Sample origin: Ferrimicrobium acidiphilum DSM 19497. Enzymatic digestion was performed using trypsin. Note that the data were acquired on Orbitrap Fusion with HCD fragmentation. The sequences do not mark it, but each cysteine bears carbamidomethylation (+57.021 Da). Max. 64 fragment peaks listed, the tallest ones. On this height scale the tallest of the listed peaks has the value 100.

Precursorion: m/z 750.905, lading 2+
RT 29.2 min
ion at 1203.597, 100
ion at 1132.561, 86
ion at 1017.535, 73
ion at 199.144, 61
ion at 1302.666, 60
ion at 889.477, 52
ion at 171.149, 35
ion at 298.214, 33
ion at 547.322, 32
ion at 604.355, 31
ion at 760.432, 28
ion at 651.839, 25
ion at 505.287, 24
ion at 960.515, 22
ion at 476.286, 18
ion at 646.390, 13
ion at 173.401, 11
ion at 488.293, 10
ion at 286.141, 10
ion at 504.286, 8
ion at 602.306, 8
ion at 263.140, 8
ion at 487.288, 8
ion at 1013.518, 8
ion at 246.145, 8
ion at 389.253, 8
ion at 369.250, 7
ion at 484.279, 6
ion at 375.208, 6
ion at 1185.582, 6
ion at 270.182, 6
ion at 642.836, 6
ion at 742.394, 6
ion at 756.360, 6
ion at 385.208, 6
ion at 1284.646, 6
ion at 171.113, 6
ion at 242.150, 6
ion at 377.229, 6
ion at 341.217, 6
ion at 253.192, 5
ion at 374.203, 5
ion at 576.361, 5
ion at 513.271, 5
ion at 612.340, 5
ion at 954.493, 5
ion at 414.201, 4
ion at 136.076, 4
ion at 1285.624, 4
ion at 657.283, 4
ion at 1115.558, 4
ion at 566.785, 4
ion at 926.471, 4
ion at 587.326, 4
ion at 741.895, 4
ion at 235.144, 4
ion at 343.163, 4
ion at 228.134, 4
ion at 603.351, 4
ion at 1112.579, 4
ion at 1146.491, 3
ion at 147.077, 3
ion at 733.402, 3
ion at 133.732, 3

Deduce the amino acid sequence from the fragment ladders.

The precursor, m/z 750.905 with charge state 2+, has neutral mass 1499.795 Da.

With water plus a proton (19.018) as the starting point, the y ladder from the C-terminus reads:
y? 389.253: +370.235 = an unread stretch
y? 476.286: +87.033 = S
y? 547.322: +71.036 = A
y? 646.390: +99.068 = V
y? 760.432: +114.042 = N
y? 889.477: +129.045 = E
y? 960.515: +71.038 = A
y? 1017.535: +57.020 = G
y? 1132.561: +115.026 = D
y? 1203.597: +71.036 = A
y? 1302.666: +99.069 = V
From the last y ion to the whole peptide (MH+): 198.14 = a gap consistent with V + V

Take a proton (1.007) as the start and read the b series from the N-terminus:
b2 199.144: +198.137 = a gap consistent with V + V
b3 298.214: +99.070 = V
b4 369.250: +71.036 = A
b5 484.279: +115.029 = D
b? 612.340: +128.061 = a gap, perhaps Q, or A + G
b? 954.493: +342.153 = an unread stretch

Result: <198.137>VADGAENVAS<370.235>, incomplete where a mass is shown.

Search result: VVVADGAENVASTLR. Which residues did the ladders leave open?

The gap of 198.137 is VV, calculated 198.137.
The gap of 370.235 is TLR, calculated 370.233.
The whole peptide comes to 1499.794 Da, against 1499.795 measured.

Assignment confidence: very strong, 99%
Annotated peaks: 389.253 [y3+] | 476.286 [y4+] | 547.322 [y5+] | 646.390 [y6+] | 760.432 [y7+] | 889.477 [y8+] | 960.515 [y9+] | 1017.535 [y10+] | 1132.561 [y11+] | 566.785 [y11++] | 1203.597 [y12+] | 602.306 [y12++] | 1302.666 [y13+] | 651.839 [y13++] | 199.144 [b2+] | 298.214 [b3+] | 369.250 [b4+] | 484.279 [b5+] | 612.340 [b7+] | 954.493 [b10+] | 1185.582 [y12-H2O+] | 642.836 [y13-H2O++] | 171.149 [a2+] | 741.895 [p-H2O++] | 742.394 [p-NH3++] | 171.113 [int. VA] | 270.182 [int. VVA] | 286.141 [int. VAD] | 343.163 [int. ENV] | 385.208 [int. VVAD] | 414.201 [int. AENV]